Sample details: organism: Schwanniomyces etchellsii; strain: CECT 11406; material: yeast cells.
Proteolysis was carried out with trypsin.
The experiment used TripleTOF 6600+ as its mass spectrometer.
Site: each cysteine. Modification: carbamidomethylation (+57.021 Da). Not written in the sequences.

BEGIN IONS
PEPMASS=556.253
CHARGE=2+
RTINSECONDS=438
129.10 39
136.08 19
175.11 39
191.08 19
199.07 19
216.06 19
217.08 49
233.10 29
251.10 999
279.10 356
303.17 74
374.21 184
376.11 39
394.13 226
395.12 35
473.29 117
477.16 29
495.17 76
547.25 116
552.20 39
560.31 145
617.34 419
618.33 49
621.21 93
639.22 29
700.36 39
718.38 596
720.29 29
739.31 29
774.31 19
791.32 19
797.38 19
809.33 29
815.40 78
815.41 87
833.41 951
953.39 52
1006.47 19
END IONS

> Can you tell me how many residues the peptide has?
Residues: 10.

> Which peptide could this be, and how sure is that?
DYDTGSVAQR
Confidence in the match: 99%
Could also be: none close

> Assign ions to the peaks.
  136.08 immonium Y
  199.07 internal-DT-H2O
  217.08 internal-DT
  251.10 a2
  279.10 b2
  303.17 y2
  374.21 y3
  376.11 b3-H2O
  394.13 b3
  473.29 y4
  477.16 b4-H2O
  495.17 b4
  547.25 parent-H2O++
  552.20 b5
  560.31 y5
  617.34 y6
  621.21 b6-H2O
  639.22 b6
  718.38 y7
  720.29 b7-H2O
  791.32 b8-H2O
  809.33 b8
  815.40 y8-H2O
  833.41 y8